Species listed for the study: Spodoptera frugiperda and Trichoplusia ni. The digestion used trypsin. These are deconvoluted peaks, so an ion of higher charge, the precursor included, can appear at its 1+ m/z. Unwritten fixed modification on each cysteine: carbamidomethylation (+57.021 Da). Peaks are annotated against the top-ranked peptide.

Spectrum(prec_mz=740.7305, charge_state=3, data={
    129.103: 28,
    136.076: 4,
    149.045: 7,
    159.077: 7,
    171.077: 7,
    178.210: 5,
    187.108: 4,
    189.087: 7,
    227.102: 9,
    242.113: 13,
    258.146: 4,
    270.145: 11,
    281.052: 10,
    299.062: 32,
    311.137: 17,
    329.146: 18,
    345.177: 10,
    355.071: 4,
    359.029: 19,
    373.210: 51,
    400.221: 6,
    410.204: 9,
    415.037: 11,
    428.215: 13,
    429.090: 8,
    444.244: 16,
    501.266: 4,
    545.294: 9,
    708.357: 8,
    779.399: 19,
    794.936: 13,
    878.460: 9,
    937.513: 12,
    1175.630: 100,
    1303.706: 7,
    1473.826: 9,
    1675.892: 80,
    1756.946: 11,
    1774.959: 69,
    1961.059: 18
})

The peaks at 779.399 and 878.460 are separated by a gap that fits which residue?
Spacing 99.061 -> valine (V), residue mass 99.068.

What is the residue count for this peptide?
Its length is 22 residues.

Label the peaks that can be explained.
1175.630 = y11, 1675.892 = b17, 1774.959 = y17, 373.210 = y3, 129.103 = y1-18, 779.399 = y7, 329.146 = b4-18, 1961.059 = y19, 444.244 = y4, 428.215 = b5-18, 794.936 = y15(2+), 242.113 = b3-18, 937.513 = y18(2+), 1756.946 = y17-18, 270.145 = int(TAP), 878.460 = y8, 545.294 = b6, 227.102 = int(PE), 1473.826 = y14, 708.357 = y6, 171.077 = int(ST-18), 159.077 = b2, 189.087 = int(ST), 187.108 = y3(2+), 258.146 = y2-18, 136.076 = Y immonium

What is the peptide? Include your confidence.
ASTSVVSN(deam)GLKPTVVAYTAPEK
Reliability: 98%
Runners-up: n/a

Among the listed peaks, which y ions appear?
y3, y4, y6, y7, y8, y11, y14, y15, y17, y18 and y19.

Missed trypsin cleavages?
Missed sites: 0.